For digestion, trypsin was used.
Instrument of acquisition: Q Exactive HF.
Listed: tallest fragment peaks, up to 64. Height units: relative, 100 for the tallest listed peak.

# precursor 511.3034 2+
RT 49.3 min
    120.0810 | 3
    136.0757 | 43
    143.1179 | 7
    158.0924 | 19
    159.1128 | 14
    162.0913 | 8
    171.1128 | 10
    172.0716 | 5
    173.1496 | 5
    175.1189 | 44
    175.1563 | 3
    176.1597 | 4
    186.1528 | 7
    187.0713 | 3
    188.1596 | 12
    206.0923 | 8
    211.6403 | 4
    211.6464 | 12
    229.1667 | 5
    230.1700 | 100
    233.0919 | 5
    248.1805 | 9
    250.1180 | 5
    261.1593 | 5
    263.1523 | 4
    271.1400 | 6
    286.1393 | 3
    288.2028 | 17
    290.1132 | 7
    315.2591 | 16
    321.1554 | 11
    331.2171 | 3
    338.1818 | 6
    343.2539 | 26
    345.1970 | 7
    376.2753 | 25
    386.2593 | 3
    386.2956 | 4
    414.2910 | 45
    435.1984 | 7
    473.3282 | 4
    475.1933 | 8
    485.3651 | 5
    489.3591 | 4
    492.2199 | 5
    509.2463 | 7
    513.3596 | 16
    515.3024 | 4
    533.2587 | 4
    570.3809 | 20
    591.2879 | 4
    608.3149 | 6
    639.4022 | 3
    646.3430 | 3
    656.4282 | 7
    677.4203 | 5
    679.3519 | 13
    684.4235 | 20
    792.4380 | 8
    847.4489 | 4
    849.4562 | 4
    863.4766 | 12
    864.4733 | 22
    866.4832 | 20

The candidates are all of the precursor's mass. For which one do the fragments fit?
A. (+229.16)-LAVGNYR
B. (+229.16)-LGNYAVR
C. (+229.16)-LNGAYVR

Best fit: A
Totals of matched b and y ions: 10 for A, 3 for B and 3 for C.

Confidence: 0.99
Identified fragments: 230.1700 (intact tag); 414.2910 (b2); 175.1189 (y1); 136.0757 (imm. Y); 343.2539 (b1); 570.3809 (b4); 684.4235 (b5); 158.0924 (y1-NH3); 315.2591 (a1); 513.3596 (b3); 679.3519 (y6); 321.1554 (y2-NH3); 171.1128 (int AV); 509.2463 (y4); 656.4282 (a5); 143.1179 (int AV-CO); 435.1984 (y3-NH3); 338.1818 (y2); 271.1400 (int VGN); 608.3149 (y5); 485.3651 (a3); 172.0716 (int GN); 492.2199 (y4-NH3); 386.2956 (a2); 591.2879 (y5-NH3)